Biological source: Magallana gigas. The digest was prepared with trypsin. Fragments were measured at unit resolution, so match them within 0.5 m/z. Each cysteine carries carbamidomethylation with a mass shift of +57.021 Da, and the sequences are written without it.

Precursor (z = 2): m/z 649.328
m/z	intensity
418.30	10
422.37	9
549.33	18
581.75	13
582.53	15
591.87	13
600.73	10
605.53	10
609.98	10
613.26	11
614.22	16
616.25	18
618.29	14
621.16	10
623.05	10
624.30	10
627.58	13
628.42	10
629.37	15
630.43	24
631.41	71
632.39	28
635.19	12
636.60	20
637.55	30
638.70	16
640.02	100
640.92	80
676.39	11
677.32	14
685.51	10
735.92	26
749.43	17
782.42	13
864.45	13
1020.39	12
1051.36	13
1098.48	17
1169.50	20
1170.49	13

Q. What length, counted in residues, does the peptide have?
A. 11 residues.

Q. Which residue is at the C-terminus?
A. Lysine (K).

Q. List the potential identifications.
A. KAAYDMEIQTK [99%]

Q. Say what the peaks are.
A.
mz,ion
618.29,y5+
749.43,y6+
864.45,y7+
1098.48,y9+
1169.50,y10+
549.33,b5+
640.02,precursor-H2O++
1170.49,y10+ isotope

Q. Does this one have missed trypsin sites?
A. Yes: after K1 (1 in all).

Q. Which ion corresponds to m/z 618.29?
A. The identity of the m/z 618.29 peak is y5+: the last 5 residues (EIQTK), charge 1+.

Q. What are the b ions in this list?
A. b5.

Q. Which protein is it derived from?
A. Band 7 domain-containing protein (A0A8W8L6N7), residues 230 to 240 (not unique: other genes encoding it, 1).